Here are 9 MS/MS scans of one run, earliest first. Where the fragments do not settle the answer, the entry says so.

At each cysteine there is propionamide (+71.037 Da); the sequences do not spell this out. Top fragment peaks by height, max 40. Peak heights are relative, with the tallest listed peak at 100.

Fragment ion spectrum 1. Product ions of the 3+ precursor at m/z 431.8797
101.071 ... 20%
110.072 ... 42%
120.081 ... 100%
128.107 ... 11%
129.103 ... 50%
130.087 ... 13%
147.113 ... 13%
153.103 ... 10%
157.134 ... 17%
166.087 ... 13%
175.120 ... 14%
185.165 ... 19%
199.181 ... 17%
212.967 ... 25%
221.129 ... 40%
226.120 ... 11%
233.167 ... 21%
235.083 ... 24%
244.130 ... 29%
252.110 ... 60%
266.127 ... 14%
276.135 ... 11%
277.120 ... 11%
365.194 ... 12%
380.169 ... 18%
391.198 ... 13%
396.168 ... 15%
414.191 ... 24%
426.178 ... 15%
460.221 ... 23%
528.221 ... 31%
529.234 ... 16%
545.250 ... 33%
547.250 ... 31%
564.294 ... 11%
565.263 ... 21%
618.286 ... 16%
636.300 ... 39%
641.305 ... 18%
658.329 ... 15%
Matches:
- KDFSSALNHQF - 99%
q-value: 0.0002
From protein: N-acetylneuraminate lyase (NPL, Q29RY9)
Species: Bos taurus
Assigned peaks: 120.08 -> F immonium; 252.11 -> int NH; 110.07 -> H immonium; 636.30 -> b(6); 545.25 -> y(4); 528.22 -> y(4)-17; 547.25 -> b(5)-18; 244.13 -> b(2); 460.22 -> b(4)-18; 565.26 -> b(5); 101.07 -> Q immonium; 641.31 -> y(5)-17; 380.17 -> int NHQ; 618.29 -> b(6)-18; 658.33 -> y(5); 266.13 -> int HQ; 391.20 -> b(3); 166.09 -> y(1); 365.19 -> y(6)^2; 277.12 -> y(2)-17; 226.12 -> b(2)-18; 276.14 -> y(2)-18

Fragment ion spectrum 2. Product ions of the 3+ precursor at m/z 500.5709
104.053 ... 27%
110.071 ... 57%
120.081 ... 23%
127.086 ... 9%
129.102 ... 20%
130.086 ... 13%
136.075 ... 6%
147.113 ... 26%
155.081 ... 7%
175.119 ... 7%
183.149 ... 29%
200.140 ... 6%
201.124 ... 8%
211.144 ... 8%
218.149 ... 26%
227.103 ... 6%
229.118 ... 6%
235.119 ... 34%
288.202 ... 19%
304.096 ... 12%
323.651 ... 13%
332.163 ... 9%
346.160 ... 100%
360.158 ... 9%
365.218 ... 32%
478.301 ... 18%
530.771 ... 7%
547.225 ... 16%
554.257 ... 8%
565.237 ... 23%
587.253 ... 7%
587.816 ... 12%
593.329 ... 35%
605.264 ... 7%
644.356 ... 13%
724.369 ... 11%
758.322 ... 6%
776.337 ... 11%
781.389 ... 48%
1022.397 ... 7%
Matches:
- HPESNT[-18.0106]AGMDIFAK - 75%
- HPE[-18.0106]SNTAGMDIFAK - 5%
- HPES[-18.0106]NTAGMDIFAK - 5%
The site of the modification is ambiguous.
From protein: Chloride intracellular channel protein 4 (CLIC4, Q9XSA7)
Species: Bos taurus
Assigned peaks (first sequence): 110.07 -> H immonium; 781.39 -> y(7); 593.33 -> y(5); 235.12 -> b(2); 365.22 -> y(3); 104.05 -> M immonium; 218.15 -> y(2); 147.11 -> y(1); 565.24 -> b(5); 120.08 -> F immonium; 129.10 -> y(1)-18; 478.30 -> y(4); 547.23 -> b(5)-18; 130.09 -> y(1)-17; 304.10 -> int GMD; 776.34 -> b(8); 724.37 -> y(6); 360.16 -> b(7)^2; 127.09 -> int T[-18.0106]A-28; 201.12 -> y(2)-17; 1022.40 -> b(10); 155.08 -> int T[-18.0106]A; 758.32 -> b(8)-18; 227.10 -> int PE; 229.12 -> int DI; 200.14 -> y(2)-18

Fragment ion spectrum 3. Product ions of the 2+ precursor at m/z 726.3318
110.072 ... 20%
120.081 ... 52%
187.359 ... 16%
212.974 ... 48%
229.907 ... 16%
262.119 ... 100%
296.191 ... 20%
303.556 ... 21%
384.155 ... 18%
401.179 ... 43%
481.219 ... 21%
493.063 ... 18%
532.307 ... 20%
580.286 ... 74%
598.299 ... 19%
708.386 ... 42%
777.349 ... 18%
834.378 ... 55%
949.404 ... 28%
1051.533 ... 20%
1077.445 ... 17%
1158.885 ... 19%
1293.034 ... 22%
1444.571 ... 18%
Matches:
- FNIQDGPDFQDR - 90%
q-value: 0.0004
From protein: Thioredoxin, mitochondrial (TXN2, Q95108)
Species: Bos taurus
Assigned peaks: 262.12 -> b(2); 834.38 -> y(7); 120.08 -> F immonium; 401.18 -> y(3)-17; 949.40 -> y(8); 777.35 -> y(6)

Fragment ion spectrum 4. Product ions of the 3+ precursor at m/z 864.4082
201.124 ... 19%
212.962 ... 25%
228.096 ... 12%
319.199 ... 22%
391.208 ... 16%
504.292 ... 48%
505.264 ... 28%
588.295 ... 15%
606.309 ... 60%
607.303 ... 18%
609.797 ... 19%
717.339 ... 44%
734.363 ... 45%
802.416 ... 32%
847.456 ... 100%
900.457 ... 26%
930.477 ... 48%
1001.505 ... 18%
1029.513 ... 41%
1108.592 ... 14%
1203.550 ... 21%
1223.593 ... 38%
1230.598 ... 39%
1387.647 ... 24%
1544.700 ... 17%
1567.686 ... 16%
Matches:
- ISFRPGNQECYDNFLQTGETAK selected as M+2 - 99%
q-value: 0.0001
From protein: Solute carrier family 12 member 1 (SLC12A1, A0AAA9RWL3)
Species: Bos taurus
Assigned peaks: 847.46 -> y(8); 606.31 -> y(6); 504.29 -> b(4); 734.36 -> y(7); 717.34 -> y(7)-17; 1029.51 -> b(9); 1223.59 -> y(11); 505.26 -> y(5); 900.46 -> b(8); 319.20 -> y(3); 1203.55 -> b(10); 201.12 -> b(2); 391.21 -> int SFR; 588.30 -> y(6)-18

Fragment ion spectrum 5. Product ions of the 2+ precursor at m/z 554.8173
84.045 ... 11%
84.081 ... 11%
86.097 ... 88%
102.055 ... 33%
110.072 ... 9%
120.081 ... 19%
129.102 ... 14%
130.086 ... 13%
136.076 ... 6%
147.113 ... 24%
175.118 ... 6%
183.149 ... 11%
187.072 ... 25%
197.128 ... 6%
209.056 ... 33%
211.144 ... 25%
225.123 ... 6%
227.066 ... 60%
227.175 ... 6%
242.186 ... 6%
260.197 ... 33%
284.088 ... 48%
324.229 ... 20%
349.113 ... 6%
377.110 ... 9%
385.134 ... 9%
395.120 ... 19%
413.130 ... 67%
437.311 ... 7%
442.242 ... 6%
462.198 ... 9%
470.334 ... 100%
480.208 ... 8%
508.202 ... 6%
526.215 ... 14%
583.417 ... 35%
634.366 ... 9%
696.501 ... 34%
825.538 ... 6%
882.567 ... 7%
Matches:
- EN[-17.0265]GELLPILK - 75%
Assigned peaks: 470.33 -> y(4); 86.10 -> L/I immonium; 413.13 -> b(4); 227.07 -> b(2); 284.09 -> b(3); 583.42 -> y(5); 696.50 -> y(6); 260.20 -> y(2); 209.06 -> b(2)-18; 102.06 -> a(1); 211.14 -> int LP; 187.07 -> int GE; 147.11 -> y(1); 324.23 -> int LLP; 395.12 -> b(4)-18; 526.22 -> b(5); 129.10 -> y(1)-18; 130.09 -> y(1)-17; 84.08 -> K-17 immonium; 84.05 -> E-18 immonium; 183.15 -> int LP-28; 385.13 -> a(4); 437.31 -> int LLPI; 882.57 -> y(8); 242.19 -> y(2)-18; 825.54 -> y(7); 508.20 -> b(5)-18; 227.18 -> int LL

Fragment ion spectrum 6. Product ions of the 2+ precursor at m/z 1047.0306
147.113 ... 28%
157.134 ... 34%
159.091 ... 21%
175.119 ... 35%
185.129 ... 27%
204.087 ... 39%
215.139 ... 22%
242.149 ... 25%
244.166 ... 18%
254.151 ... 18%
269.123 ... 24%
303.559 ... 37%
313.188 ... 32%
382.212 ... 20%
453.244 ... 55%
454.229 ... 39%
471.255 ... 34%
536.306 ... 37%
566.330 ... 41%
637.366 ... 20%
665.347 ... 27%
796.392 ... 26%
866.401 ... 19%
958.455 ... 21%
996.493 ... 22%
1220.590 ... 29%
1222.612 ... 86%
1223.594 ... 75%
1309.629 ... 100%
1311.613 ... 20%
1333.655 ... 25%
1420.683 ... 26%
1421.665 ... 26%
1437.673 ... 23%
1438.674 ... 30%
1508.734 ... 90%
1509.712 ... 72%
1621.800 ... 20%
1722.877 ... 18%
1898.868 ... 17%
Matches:
- ALQGTIAQSPETVMEFLEK selected as M+1 - 90%
- ALQGTIAQ[+0.9840]SPETVMEFLEK - 5%
Either deamidation, or the instrument picked a heavier isotope.
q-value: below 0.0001
From protein: Mitochondrial intermediate peptidase (MIPEP, A0AAA9SQY1)
Species: Bos taurus
Assigned peaks (first sequence): 1309.63 -> y(11); 1508.73 -> y(13); 1222.61 -> y(10); 453.24 -> b(5)-18; 566.33 -> b(6)-18; 454.23 -> b(5)-17; 536.31 -> y(4); 157.13 -> a(2); 471.26 -> b(5); 313.19 -> b(3); 1438.67 -> y(12) iso1; 147.11 -> y(1); 665.35 -> y(5); 185.13 -> b(2); 796.39 -> y(6); 1420.68 -> y(12)-17; 242.15 -> int LQ; 1437.67 -> y(12); 996.49 -> y(8); 215.14 -> int TI; 637.37 -> b(7)-18; 1621.80 -> y(14); 1722.88 -> y(15)

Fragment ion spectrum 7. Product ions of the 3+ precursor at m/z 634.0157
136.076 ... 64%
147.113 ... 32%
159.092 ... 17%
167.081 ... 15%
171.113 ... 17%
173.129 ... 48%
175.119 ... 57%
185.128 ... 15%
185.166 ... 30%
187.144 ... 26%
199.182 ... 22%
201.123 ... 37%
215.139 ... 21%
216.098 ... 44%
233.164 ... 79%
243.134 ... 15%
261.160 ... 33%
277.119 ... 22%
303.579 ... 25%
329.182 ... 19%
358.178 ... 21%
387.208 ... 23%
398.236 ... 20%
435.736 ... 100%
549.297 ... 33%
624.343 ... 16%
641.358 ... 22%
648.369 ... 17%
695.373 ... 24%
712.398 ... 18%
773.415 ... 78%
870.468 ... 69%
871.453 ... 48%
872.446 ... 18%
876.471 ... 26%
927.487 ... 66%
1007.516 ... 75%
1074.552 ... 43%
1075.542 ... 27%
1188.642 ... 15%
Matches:
- SQLVNVAIFGPPWMALR selected as M+1 - 99%
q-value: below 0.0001
From protein: Cell surface glycoprotein MUC18 (MCAM, E1BHQ9)
Species: Bos taurus
Assigned peaks: 435.74 -> y(7)^2; 233.16 -> int IF-28; 773.42 -> y(6); 870.47 -> y(7); 927.49 -> y(8); 175.12 -> y(1); 216.10 -> b(2); 1074.55 -> y(9); 261.16 -> int IF; 695.37 -> b(7)-17; 387.21 -> y(6)^2; 641.36 -> b(6); 329.18 -> b(3); 712.40 -> b(7); 159.09 -> W immonium; 171.11 -> int VA; 185.13 -> int AI

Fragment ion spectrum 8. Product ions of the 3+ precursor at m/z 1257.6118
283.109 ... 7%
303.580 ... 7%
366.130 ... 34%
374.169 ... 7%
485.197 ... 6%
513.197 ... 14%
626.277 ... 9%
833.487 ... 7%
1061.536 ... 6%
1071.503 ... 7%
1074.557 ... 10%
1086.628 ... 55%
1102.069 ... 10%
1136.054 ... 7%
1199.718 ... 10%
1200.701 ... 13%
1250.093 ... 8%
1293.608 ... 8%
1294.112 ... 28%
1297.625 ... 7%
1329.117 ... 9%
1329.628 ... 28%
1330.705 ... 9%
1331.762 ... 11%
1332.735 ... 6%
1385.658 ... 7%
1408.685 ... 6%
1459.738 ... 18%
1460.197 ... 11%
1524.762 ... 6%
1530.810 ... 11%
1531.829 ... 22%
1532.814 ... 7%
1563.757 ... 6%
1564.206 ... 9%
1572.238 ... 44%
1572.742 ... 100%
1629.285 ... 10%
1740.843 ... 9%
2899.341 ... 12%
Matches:
- SYDFLPEFLASTQEMYSAELASVDFLRAPEDAR selected as M+2 - 90%
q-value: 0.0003
From protein: Leukocyte elastase inhibitor (SERPINB1, Q1JPB0)
Species: Bos taurus
Assigned peaks: 1572.74 -> y(28)^2 iso1; 1572.24 -> y(28)^2; 366.13 -> b(3); 1329.63 -> y(24)^2 iso1; 1294.11 -> y(23)^2 iso1; 513.20 -> b(4); 2899.34 -> y(26)-18; 1074.56 -> y(9); 1329.12 -> y(24)^2; 626.28 -> b(5); 1250.09 -> y(22)^2; 1293.61 -> y(23)^2; 374.17 -> int PEF; 1385.66 -> y(25)^2; 485.20 -> a(4); 1563.76 -> y(28)-17^2

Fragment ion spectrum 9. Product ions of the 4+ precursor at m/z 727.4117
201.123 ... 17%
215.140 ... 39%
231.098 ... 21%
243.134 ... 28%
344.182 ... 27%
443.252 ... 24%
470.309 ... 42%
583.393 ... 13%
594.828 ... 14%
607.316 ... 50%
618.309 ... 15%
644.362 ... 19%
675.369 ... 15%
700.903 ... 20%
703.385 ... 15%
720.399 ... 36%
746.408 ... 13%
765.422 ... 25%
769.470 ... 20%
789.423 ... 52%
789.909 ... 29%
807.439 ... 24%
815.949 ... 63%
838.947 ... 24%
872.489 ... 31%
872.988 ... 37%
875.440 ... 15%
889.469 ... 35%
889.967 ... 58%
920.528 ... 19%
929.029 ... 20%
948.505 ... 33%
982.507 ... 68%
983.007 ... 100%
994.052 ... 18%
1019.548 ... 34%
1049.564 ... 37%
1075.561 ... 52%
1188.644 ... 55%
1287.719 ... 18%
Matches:
- NPPINALSLELLTELVISLEKLENDK selected as M+1 - 98%
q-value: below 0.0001
From protein: Enoyl-CoA delta isomerase 1, mitochondrial (ECI1, F1MTT7)
Species: Bos taurus
Assigned peaks: 815.95 -> y(14)^2; 1188.64 -> y(10); 789.42 -> b(8)-18; 1075.56 -> y(9); 607.32 -> b(6); 215.14 -> int LT; 872.99 -> y(15)^2 iso1; 1049.56 -> b(10); 720.40 -> b(7); 872.49 -> y(15)^2; 243.13 -> int LE; 344.18 -> int LTE; 765.42 -> y(13)^2; 807.44 -> b(8); 443.25 -> int LSLE; 231.10 -> int TE; 929.03 -> y(16)^2; 700.90 -> y(12)^2; 920.53 -> b(9); 644.36 -> y(11)^2; 1287.72 -> y(11); 201.12 -> int LS; 875.44 -> y(7); 703.39 -> b(7)-17; 618.31 -> y(5); 594.83 -> y(10)^2; 746.41 -> y(6)

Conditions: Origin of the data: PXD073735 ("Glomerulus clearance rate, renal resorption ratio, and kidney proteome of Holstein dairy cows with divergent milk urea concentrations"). Taxonomy: Bos taurus. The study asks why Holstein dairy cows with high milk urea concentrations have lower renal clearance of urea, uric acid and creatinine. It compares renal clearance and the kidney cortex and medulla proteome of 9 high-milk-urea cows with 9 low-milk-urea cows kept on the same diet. Conditions of this sample: strain: German Holstein; material: kidney cortex and medulla; medium: total mixed ration, 15% crude protein. Cleaved with trypsin. Data acquired on Q Exactive HF.